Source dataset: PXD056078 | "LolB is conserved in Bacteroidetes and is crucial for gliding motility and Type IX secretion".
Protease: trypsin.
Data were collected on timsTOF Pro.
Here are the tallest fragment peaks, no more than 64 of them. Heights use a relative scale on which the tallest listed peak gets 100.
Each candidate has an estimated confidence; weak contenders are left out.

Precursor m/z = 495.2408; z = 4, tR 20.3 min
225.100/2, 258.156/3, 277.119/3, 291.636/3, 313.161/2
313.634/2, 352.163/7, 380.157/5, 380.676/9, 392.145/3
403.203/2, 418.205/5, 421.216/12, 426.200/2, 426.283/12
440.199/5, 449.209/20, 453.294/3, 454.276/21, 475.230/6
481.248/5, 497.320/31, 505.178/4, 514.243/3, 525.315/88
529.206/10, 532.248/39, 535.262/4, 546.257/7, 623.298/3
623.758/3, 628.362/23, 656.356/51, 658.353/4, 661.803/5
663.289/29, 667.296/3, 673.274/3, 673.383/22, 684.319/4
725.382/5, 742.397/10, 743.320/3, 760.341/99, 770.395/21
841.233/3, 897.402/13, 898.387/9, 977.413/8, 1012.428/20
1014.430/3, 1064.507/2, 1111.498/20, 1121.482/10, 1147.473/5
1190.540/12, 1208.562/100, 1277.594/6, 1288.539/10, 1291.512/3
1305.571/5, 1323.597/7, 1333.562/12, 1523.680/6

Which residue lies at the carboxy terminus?
Arginine [R].

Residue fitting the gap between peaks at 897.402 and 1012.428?
A gap of 115.026 fits aspartate (D), residue mass 115.027.

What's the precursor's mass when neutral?
Computed: 1976.934 Da. Method: (m/z − 1.00728) × 4.

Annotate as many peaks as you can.
418.205 y4 | 475.230 y5 +G | 532.248 y6 +G | 663.289 y7 +M | 760.341 y8 +P | 380.676 y8^2 | 897.402 y9 +H | 449.209 y9^2 | 1012.428 y10 +D | 1111.498 y11 +V | 661.803 y13^2 +NP | 258.156 b2 +TR | 454.276 b4 +PV | 525.315 b5 +A | 656.356 b6 +M | 770.395 b7 +N | 514.243 y6-H2O | 743.320 y8-NH3 | 440.199 y9-H2O^2 | 1190.540 y12-H2O | 1305.571 y13-NH3 | 426.283 a4 | 497.320 a5 | 628.362 a6 | 352.163 internal VDH | 426.200 internal NPVD | 529.206 internal PMGGGE

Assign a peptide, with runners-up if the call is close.
TRPVAMNPVDHPMGGGEGR (99%)

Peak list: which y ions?
y4, y5, y6, y7, y8, y9, y10, y11 and y13.